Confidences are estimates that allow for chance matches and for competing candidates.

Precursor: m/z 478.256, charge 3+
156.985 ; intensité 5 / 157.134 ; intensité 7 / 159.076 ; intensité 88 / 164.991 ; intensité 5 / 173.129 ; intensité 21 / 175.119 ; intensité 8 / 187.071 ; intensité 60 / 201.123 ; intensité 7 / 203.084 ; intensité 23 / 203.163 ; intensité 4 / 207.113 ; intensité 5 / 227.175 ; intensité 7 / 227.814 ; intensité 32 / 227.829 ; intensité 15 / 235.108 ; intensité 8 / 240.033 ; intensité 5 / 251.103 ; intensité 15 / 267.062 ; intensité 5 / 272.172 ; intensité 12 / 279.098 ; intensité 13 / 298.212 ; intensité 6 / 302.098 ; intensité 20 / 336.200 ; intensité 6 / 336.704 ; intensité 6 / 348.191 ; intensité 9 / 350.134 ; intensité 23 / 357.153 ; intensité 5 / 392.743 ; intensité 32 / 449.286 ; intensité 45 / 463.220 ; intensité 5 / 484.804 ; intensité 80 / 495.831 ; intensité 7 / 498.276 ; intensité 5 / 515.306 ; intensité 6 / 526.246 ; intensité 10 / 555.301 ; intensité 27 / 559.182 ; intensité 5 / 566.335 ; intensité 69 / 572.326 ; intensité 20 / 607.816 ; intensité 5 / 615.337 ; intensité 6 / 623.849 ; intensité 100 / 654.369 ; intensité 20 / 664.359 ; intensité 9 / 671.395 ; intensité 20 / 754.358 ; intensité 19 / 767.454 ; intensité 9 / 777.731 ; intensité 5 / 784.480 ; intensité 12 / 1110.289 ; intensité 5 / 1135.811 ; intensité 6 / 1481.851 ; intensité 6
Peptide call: DADYALLVGSRPR
Estimated confidence: 99%
Modified residues: none
Molecular formula: C62H101N19O20
Monoisotopic mass: 1431.7470 Da
Backbone bonds with an ion: 10 of 12
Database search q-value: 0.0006
Order taken from the database: D1-A2, S10-R11
Ion assignments:
* 175.119 = y1+
* 272.172 = y2+
* 515.306 = y4+
* 572.326 = y5+
* 671.395 = y6+
* 336.200 = y6++
* 784.480 = y7+
* 392.743 = y7++
* 449.286 = y8++
* 484.804 = y9++
* 566.335 = y10++
* 623.849 = y11++
* 187.071 = b2+
* 302.098 = b3+
* 498.276 = y4-NH3+
* 555.301 = y5-NH3+
* 654.369 = y6-NH3+
* 767.454 = y7-NH3+
* 615.337 = y11-NH3++
* 159.076 = a2+
* 207.113 = int YA-CO
* 227.175 = int LL
* 235.108 = int YA
* 251.103 = int DY-CO
* 279.098 = int DY
* 298.212 = int ALL
* 348.191 = int YAL
* 350.134 = int ADY
* 463.220 = int DYAL

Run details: Cleaved with trypsin. Acquired on Orbitrap Exploris 240.